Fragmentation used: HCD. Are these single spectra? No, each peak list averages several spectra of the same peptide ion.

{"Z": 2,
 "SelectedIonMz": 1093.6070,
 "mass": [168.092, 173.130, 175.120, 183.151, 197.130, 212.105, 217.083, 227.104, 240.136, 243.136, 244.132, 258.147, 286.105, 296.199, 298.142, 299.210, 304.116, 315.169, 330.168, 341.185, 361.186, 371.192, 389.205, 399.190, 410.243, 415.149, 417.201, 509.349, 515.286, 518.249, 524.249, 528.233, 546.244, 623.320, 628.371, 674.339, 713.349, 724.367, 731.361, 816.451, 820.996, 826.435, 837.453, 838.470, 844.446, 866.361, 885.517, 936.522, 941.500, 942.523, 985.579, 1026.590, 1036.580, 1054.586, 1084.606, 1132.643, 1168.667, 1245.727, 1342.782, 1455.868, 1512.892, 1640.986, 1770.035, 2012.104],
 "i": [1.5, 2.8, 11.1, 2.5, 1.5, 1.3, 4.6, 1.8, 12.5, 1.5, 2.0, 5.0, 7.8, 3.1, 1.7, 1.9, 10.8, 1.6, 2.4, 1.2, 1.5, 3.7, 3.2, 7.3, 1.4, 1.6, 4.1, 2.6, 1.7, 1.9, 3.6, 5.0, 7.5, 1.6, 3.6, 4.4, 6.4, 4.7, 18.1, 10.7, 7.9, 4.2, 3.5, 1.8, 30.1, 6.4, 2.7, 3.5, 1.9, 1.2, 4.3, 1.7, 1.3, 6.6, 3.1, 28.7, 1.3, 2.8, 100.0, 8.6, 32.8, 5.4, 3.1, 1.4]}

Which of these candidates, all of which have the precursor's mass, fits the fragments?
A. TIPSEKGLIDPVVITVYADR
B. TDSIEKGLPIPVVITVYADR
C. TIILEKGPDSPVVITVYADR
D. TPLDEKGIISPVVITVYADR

B, TDSIEKGLPIPVVITVYADR. Count of matched b and y ions: 11 for A, 27 for B, 10 for C and 10 for D.

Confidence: high, 99%
Assignments:
175.120  y1
197.130  internal PV
217.083  b2
240.136  internal EK-H2O
243.136  internal IE
258.147  internal EK
286.105  b3-H2O
296.199  internal PVV
299.210  internal KGL
304.116  b3
315.169  internal EKG
330.168  internal SIE
361.186  y3
389.205  a4
399.190  b4-H2O
417.201  b4
518.249  a5
524.249  y4
528.233  b5-H2O
546.244  b5
623.320  y5
674.339  b6
713.349  b7-H2O
724.367  y6
731.361  b7
816.451  a8
820.996  y15++
826.435  b8-H2O
837.453  y7
838.470  y7 isotope
844.446  b8
885.517  y16++
936.522  y8
941.500  b9
985.579  y18++
1026.590  a10
1036.580  b10-H2O
1054.586  b10
1084.606  prec-H2O++
1132.643  y10
1245.727  y11
1342.782  y12
1455.868  y13
1512.892  y14
1640.986  y15
1770.035  y16
2012.104  b19